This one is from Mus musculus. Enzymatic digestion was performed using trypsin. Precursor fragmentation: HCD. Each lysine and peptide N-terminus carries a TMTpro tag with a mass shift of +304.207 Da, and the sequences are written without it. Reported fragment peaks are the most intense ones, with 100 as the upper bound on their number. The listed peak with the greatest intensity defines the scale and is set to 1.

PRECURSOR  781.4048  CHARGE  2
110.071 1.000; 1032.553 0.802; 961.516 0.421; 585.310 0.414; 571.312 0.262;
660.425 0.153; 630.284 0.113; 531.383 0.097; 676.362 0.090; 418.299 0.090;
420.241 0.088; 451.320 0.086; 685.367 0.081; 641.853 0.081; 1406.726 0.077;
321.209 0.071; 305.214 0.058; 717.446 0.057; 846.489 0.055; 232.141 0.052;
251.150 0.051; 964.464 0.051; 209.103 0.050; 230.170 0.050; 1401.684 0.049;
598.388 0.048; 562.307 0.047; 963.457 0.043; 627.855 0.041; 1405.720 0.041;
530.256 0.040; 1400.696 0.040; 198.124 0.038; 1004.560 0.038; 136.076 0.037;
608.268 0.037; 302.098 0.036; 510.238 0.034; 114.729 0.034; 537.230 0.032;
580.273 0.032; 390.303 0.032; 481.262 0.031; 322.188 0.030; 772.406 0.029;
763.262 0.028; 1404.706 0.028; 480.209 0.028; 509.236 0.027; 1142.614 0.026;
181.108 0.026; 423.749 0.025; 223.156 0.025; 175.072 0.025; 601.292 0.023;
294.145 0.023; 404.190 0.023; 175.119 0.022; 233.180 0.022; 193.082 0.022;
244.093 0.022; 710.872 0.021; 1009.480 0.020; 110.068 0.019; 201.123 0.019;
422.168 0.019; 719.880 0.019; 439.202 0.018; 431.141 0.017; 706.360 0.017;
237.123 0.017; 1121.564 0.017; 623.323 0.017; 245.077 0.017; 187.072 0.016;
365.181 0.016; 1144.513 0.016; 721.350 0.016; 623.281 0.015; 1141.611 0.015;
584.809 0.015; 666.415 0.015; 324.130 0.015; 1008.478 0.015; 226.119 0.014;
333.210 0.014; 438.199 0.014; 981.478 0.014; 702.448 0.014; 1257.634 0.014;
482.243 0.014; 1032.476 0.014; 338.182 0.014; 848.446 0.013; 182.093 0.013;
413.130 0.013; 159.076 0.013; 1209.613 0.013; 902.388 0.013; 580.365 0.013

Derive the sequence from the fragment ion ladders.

With m/z 781.4048 and charge 2+, the precursor has a neutral mass of 1560.795 Da.

y-ion series, C-terminus onward, starting at 19.018 (water plus a proton):
y2 193.082: +174.064 = perhaps A + C, or S + S (order unknown)
y 530.256: +337.174 = a gap (residues unknown)
y 601.292: +71.036 = A
y 902.388: +301.096 = perhaps D + W (order unknown)
y 1144.513: +242.125 = perhaps E + L/I (order unknown)
Delta mass, final y ion to intact peptide (MH+): 417.29 = L/I with the terminal +304.21

b fragments, read from the N-terminus, starting with one proton (1.007):
b1 418.299: +417.292 = L/I with the terminal +304.21
b2 531.383: +113.084 = L/I
b3 660.425: +129.042 = E
b4 717.446: +57.021 = G
b5 846.489: +129.043 = E
b6 961.516: +115.027 = D
b7 1032.553: +71.037 = A

The steps fix LLEGEDA<337.174><174.064>, where a mass stands for residues that they leave open. Read L as L or I.

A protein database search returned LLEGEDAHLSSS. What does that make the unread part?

The gap of 337.174 is HLS, calculated 337.175.
The gap of 174.064 is SS, calculated 174.064.
Its calculated mass is 1560.796 Da, and the precursor gives 1560.795.

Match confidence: very strong, 99%
Labelled peaks: 110.07 immonium H, 1032.55 b7, 961.52 b6, 585.31 b8^2+, 660.43 b3, 531.38 b2, 676.36 b10-H2O^2+, 418.30 b1, 685.37 b10^2+, 641.85 b9^2+, 305.21 cleaved tag, 717.45 b4, 846.49 b5, 251.15 internal HL, 209.10 internal AH, 530.26 y5, 1004.56 a7, 302.10 internal GED, 390.30 a1, 322.19 internal AHL, 772.41 parent-H2O^2+, 181.11 internal AH-CO, 223.16 internal HL-CO, 175.07 y2-H2O, 601.29 y6, 193.08 y2, 201.12 internal LS, 719.88 b11-H2O^2+, 431.14 internal EGED, 245.08 internal ED, 187.07 internal EG, 1144.51 y11, 324.13 internal DAH, 338.18 internal HLS, 159.08 internal EG-CO, 902.39 y9